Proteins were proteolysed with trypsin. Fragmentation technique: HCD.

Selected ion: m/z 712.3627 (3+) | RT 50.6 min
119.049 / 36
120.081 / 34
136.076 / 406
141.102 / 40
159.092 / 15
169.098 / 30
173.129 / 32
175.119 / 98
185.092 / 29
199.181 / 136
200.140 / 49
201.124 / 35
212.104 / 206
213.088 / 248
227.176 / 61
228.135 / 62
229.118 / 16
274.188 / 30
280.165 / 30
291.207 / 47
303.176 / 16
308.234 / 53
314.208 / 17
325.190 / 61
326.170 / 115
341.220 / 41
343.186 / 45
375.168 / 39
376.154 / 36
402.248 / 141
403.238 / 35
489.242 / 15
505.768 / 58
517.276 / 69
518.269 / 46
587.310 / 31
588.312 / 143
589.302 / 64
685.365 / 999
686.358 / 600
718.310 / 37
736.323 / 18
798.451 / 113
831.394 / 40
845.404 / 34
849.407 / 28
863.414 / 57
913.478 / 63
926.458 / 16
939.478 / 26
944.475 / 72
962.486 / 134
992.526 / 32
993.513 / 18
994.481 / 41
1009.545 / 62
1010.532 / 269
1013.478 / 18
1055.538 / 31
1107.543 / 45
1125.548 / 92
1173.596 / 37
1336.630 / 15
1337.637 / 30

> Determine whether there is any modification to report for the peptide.
Yes: deamidation on N12.

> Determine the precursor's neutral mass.
The calculation (m/z − 1.00728) × 3 returns 2134.066 Da.

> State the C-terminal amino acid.
It is arginine (R).

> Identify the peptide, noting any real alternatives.
LLSSGFEEVYPN(deam)LPADVQR (confidence 99%)

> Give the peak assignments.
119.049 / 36 ?
120.081 / 34 Imm-F
136.076 / 406 Imm-Y
141.102 / 40 PA-CO internal
159.092 / 15 ?
169.098 / 30 PA internal
173.129 / 32 LS-CO internal
175.119 / 98 y1
185.092 / 29 PN(deam)-CO internal
199.181 / 136 a2
200.140 / 49 VQ-CO internal
201.124 / 35 LS internal
212.104 / 206 ?
213.088 / 248 PN(deam) internal
227.176 / 61 b2
228.135 / 62 VQ internal
229.118 / 16 EV internal
274.188 / 30 ?
280.165 / 30 ?
291.207 / 47 ?
303.176 / 16 y2
308.234 / 53 ?
314.208 / 17 b3
325.190 / 61 ?
326.170 / 115 PN(deam)L internal
341.220 / 41 ?
343.186 / 45 y6++
375.168 / 39 ?
376.154 / 36 YPN(deam) internal
402.248 / 141 y3
403.238 / 35 ?
489.242 / 15 ?
505.768 / 58 y9++
517.276 / 69 y4
518.269 / 46 ?
587.310 / 31 ?
588.312 / 143 y5
589.302 / 64 ?
685.365 / 999 y6
686.358 / 600 ?
718.310 / 37 ?
736.323 / 18 ?
798.451 / 113 y7
831.394 / 40 ?
845.404 / 34 b8-H2O
849.407 / 28 ?
863.414 / 57 b8
913.478 / 63 y8
926.458 / 16 ?
939.478 / 26 ?
944.475 / 72 b9-H2O
962.486 / 134 b9
992.526 / 32 y9-H2O
993.513 / 18 ?
994.481 / 41 ?
1009.545 / 62 ?
1010.532 / 269 y9
1013.478 / 18 ?
1055.538 / 31 ?
1107.543 / 45 b10-H2O
1125.548 / 92 b10
1173.596 / 37 y10
1336.630 / 15 ?
1337.637 / 30 b12

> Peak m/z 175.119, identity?
At m/z 175.119 the ion is y1, which denotes the last residue (R), charge 1+.

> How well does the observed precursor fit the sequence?
From the calculated m/z, 712.3600, an error of +3.8 ppm follows.

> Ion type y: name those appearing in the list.
y1, y2, y3, y4, y5, y6, y7, y8, y9 and y10.

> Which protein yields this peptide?
Ran-binding protein 6 (RANBP6, O60518), residues 77 to 95.